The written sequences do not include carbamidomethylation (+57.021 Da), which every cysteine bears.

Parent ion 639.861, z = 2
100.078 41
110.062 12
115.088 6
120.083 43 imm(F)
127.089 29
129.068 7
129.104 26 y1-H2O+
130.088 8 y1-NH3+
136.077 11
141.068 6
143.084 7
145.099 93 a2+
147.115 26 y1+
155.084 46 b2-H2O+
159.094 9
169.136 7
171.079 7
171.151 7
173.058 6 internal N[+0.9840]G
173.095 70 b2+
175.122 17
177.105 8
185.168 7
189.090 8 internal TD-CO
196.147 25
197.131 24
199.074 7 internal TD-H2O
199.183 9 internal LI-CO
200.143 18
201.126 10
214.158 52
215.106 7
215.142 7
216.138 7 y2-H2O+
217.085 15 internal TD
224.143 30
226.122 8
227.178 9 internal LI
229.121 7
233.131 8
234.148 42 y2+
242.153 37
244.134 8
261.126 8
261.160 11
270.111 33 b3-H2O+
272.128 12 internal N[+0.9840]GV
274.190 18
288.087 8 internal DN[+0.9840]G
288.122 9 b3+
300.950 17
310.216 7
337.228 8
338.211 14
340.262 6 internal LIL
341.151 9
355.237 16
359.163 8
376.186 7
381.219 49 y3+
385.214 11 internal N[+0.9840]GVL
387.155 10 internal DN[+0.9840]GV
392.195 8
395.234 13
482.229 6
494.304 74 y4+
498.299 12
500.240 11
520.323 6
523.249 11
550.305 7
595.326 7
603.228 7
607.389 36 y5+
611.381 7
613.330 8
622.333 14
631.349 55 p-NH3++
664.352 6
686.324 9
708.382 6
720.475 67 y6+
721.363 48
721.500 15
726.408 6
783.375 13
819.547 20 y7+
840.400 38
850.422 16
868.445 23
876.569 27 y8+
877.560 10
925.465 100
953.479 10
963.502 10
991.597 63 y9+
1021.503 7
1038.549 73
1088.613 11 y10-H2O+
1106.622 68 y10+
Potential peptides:
#1 ATDN[+0.9840]GVLILFSK	0.99
Elemental formula: C58H95N13O19
Theoretical neutral mass: 1277.6867 Da
Bonds covered: 10 of 11
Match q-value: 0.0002
Source protein: TPM domain-containing protein (BTBSAS_190034, A0A1D2K643)
Protein's organism: Brochothrix thermosphacta
Residues the ladder does not order: A1-T2

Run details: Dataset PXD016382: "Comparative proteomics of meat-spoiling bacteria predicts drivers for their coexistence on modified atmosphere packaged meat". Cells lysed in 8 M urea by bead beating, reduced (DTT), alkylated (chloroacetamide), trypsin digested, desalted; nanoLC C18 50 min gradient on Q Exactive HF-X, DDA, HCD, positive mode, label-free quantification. Sample details: material: bacterial cells; medium: meat simulation medium; time: exponential growth phase. Enzymatic digestion was performed using trypsin. Spectra from Q Exactive HF-X, fragmentation method HCD.